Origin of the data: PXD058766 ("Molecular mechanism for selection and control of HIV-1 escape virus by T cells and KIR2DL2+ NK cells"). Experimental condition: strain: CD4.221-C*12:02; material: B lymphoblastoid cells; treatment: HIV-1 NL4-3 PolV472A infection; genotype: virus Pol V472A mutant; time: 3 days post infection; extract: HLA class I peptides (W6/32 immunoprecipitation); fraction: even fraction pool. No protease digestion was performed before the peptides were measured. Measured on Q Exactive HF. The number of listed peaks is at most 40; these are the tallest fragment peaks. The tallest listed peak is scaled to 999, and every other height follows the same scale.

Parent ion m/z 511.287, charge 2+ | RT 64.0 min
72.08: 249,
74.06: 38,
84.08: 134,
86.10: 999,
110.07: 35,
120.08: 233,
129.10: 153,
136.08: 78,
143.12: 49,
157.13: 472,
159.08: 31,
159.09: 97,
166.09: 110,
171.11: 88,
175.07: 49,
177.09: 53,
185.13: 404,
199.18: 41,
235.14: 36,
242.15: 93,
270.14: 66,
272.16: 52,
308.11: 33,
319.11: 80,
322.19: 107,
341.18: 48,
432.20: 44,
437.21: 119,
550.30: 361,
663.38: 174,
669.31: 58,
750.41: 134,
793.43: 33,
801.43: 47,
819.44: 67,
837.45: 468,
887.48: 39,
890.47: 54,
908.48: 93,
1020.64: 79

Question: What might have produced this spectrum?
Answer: LASSLLDRF, 0.99

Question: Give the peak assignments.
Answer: immonium L/I at 86.10, immonium F at 120.08, a2 at 157.13, internal AS at 159.08, y1 at 166.09, internal SS at 175.07, b2 at 185.13, b3 at 272.16, y2 at 322.19, b4-H2O at 341.18, y3 at 437.21, y4 at 550.30, y5 at 663.38, y6 at 750.41, y7-H2O at 819.44, y7 at 837.45, y8-H2O at 890.47, y8 at 908.48

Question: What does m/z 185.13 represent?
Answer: m/z 185.13 is due to b2, that is, the first 2 residues (LA), charge 1+.

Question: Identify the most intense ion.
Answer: The peak at m/z 86.10 is the ion immonium L/I, which here means the immonium ion of leucine or isoleucine.

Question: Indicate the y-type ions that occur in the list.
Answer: y1, y2, y3, y4, y5, y6, y7 and y8.

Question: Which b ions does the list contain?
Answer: b2 and b3.